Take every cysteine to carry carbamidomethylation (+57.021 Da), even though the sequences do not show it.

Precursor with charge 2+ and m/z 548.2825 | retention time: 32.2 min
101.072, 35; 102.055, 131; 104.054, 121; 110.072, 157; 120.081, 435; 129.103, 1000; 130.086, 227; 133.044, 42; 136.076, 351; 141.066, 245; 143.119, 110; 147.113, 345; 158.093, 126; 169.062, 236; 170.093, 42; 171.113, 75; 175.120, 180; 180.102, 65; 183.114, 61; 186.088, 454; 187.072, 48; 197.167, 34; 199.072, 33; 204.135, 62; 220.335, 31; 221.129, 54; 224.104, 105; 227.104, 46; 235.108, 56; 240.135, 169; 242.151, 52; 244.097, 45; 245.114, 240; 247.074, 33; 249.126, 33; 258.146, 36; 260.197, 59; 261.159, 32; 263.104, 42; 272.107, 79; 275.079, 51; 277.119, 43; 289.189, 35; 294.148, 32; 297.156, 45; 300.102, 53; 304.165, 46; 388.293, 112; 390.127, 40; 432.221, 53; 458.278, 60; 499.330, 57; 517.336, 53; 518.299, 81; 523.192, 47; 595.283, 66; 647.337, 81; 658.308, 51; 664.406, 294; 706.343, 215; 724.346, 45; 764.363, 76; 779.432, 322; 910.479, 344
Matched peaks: 147.113 is y1, 260.197 is y2, 388.293 is y3, 517.336 is y4, 664.406 is y5, 779.432 is y6, 910.479 is y7, 186.088 is b2, 129.103 is y1-H2O, 130.086 is y1-NH3, 499.330 is y4-H2O, 169.062 is b2-NH3, 300.102 is b3-NH3, 158.093 is a2, 235.108 is internal DF-CO, 240.135 is internal EK-H2O, 247.074 is internal MD, 249.126 is internal FE-CO, 258.146 is internal EK, 263.104 is internal DF, 277.119 is internal FE, 518.299 is internal FEKI, 102.055 is imm. E, 104.054 is imm. M, 120.081 is imm. F
Possible peptides:
- ANMDFEKIK [confident, 99%]
Formula: C48H78N12O15S
Monoisotopic mass: 1094.5430 Da
Source protein: Putative peptidase (ygeY, A0A0B7GUD4)
Location: 2-10
Order not shown by the fragments: A1-N2

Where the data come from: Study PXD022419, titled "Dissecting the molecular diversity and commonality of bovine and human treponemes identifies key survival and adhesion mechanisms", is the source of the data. Recorded for this sample: material: cell pellet. Digestion protease: trypsin. The instrument used was Q Exactive.